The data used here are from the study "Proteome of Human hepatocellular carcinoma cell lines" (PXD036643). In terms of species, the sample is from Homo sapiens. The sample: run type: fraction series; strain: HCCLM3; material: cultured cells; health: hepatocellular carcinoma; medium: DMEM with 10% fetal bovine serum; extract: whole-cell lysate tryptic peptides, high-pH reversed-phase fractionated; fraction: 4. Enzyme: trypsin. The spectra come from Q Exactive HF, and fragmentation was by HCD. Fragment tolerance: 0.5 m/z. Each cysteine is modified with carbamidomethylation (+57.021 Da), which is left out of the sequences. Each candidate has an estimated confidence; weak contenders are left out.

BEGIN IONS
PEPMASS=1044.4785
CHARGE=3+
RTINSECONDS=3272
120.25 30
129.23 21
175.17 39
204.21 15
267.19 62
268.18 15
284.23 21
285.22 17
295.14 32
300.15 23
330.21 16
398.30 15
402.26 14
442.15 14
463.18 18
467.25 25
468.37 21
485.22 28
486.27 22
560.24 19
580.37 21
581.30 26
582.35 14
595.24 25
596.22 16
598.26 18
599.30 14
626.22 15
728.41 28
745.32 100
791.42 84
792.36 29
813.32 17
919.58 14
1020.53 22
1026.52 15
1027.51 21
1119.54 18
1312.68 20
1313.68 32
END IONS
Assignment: FFTTGSDSESESSLSGEELVTKPVGGNYGK plus a sodium ion in place of a proton (+21.982 Da), site not determined (40%)
Fragment assignments: y2 = 204.21, y6 = 595.24, y8 = 791.42, y9 = 919.58, y10 = 1020.53, y11 = 1119.54, y11++ = 560.24, y20++ = 1026.52, b2 = 295.14, y4-H2O = 463.18, a2 = 267.19, imm(F) = 120.25, y8 isotope = 792.36